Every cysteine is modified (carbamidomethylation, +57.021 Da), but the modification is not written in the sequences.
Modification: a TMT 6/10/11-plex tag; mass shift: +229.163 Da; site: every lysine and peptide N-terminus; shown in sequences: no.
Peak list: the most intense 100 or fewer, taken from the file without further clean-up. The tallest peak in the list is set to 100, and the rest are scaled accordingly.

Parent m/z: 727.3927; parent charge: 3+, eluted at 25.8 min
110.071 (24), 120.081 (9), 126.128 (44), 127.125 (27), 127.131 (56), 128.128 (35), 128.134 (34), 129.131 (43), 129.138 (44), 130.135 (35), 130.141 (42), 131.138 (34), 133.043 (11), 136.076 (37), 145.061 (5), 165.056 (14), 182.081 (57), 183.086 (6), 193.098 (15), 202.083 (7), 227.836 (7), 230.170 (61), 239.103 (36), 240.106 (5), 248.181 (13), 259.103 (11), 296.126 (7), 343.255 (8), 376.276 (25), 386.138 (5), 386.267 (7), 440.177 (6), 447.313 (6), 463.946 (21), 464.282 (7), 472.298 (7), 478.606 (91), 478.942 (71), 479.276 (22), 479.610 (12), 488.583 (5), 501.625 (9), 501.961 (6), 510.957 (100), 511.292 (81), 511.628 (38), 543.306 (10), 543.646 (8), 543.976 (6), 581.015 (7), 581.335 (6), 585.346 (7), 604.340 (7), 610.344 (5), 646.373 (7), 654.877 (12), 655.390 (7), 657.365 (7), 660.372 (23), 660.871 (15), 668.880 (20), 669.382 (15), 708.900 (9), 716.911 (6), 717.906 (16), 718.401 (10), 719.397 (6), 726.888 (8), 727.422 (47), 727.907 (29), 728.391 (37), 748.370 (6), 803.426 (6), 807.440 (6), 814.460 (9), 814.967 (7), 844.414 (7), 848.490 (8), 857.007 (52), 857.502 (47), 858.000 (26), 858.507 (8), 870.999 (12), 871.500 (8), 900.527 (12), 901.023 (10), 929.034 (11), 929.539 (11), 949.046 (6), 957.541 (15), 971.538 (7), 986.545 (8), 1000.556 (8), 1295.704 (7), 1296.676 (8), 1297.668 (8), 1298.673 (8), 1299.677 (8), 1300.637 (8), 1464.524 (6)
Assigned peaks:
- 126.128: tag reporter
- 127.125: tag reporter
- 127.131: tag reporter
- 128.128: tag reporter
- 128.134: tag reporter
- 129.131: tag reporter
- 129.138: tag reporter
- 130.135: tag reporter
- 130.141: tag reporter
- 131.138: tag reporter
- 136.076: imm. Y
- 182.081: y1
- 183.086: y1 isotope
- 202.083: internal SGG
- 230.170: cleaved tag
- 239.103: y2
- 240.106: y2 isotope
- 259.103: internal SGGG
- 296.126: y3
- 386.267: b1
- 440.177: y5
- 660.372: b10-NH3 2+
- 660.871: b10-NH3 2+ isotope
- 668.880: b10 2+
- 669.382: b10 2+ isotope
- 708.900: b11-NH3 2+
- 814.460: b13 2+
- 814.967: b13 2+ isotope
- 844.414: y9
- 870.999: b14 2+
- 871.500: b14 2+ isotope
- 971.538: b17 2+
Ranked matches:
* REEAPSLRPAPPPISGGGY, 0.75
Precursor neutral mass: 2179.156 Da

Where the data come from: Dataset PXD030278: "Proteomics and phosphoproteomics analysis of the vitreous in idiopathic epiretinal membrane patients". The origin of the sample is Homo sapiens. Protein cleavage by trypsin. Instrument: Orbitrap Exploris 480, HCD.